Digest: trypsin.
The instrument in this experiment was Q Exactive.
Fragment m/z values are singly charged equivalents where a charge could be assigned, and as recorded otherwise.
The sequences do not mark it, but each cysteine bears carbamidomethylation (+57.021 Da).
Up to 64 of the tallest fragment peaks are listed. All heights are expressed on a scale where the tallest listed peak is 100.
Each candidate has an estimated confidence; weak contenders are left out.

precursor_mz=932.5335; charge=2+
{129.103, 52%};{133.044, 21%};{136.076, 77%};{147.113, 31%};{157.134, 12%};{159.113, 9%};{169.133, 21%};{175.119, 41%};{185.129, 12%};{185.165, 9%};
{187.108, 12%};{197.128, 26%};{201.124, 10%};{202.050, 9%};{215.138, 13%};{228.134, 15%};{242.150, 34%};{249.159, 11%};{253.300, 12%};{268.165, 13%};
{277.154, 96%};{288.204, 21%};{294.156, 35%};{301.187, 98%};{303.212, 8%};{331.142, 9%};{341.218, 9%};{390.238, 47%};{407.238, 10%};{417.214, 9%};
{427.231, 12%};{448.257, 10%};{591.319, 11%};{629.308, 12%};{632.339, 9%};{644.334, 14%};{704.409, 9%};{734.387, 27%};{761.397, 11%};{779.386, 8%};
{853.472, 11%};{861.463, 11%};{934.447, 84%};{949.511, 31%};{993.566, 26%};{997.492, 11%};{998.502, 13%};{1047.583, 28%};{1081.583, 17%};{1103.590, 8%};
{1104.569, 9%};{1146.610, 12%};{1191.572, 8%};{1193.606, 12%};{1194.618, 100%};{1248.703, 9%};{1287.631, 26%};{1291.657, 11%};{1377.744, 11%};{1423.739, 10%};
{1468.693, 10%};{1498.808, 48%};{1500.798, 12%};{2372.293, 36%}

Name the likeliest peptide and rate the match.
LYLVQSLVTLSQAFPGK
ID confidence: 0.99

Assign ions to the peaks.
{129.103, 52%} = y1-H2O+;{133.044, 21%} = unknown;{136.076, 77%} = Y immonium;{147.113, 31%} = y1+;{157.134, 12%} = unknown;{159.113, 9%} = unknown;{169.133, 21%} = unknown;{175.119, 41%} = unknown;{185.129, 12%} = unknown;{185.165, 9%} = unknown;
{187.108, 12%} = y2-NH3+;{197.128, 26%} = unknown;{201.124, 10%} = unknown;{202.050, 9%} = unknown;{215.138, 13%} = unknown;{228.134, 15%} = unknown;{242.150, 34%} = unknown;{249.159, 11%} = a2+;{253.300, 12%} = unknown;{268.165, 13%} = unknown;
{277.154, 96%} = b2+;{288.204, 21%} = unknown;{294.156, 35%} = unknown;{301.187, 98%} = y3+;{303.212, 8%} = unknown;{331.142, 9%} = unknown;{341.218, 9%} = int LVQ;{390.238, 47%} = b3+;{407.238, 10%} = unknown;{417.214, 9%} = unknown;
{427.231, 12%} = unknown;{448.257, 10%} = y4+;{591.319, 11%} = unknown;{629.308, 12%} = unknown;{632.339, 9%} = unknown;{644.334, 14%} = unknown;{704.409, 9%} = unknown;{734.387, 27%} = y7+;{761.397, 11%} = unknown;{779.386, 8%} = unknown;
{853.472, 11%} = unknown;{861.463, 11%} = unknown;{934.447, 84%} = unknown;{949.511, 31%} = unknown;{993.566, 26%} = unknown;{997.492, 11%} = unknown;{998.502, 13%} = unknown;{1047.583, 28%} = y10+;{1081.583, 17%} = unknown;{1103.590, 8%} = unknown;
{1104.569, 9%} = unknown;{1146.610, 12%} = unknown;{1191.572, 8%} = unknown;{1193.606, 12%} = unknown;{1194.618, 100%} = unknown;{1248.703, 9%} = unknown;{1287.631, 26%} = unknown;{1291.657, 11%} = unknown;{1377.744, 11%} = unknown;{1423.739, 10%} = unknown;
{1468.693, 10%} = unknown;{1498.808, 48%} = unknown;{1500.798, 12%} = unknown;{2372.293, 36%} = unknown

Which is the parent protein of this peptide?
Exportin-2 (NEMVEDRAFT_v1g185581, A7S4K7), residues 881 to 897.

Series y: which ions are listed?
y1, y3, y4, y7 and y10.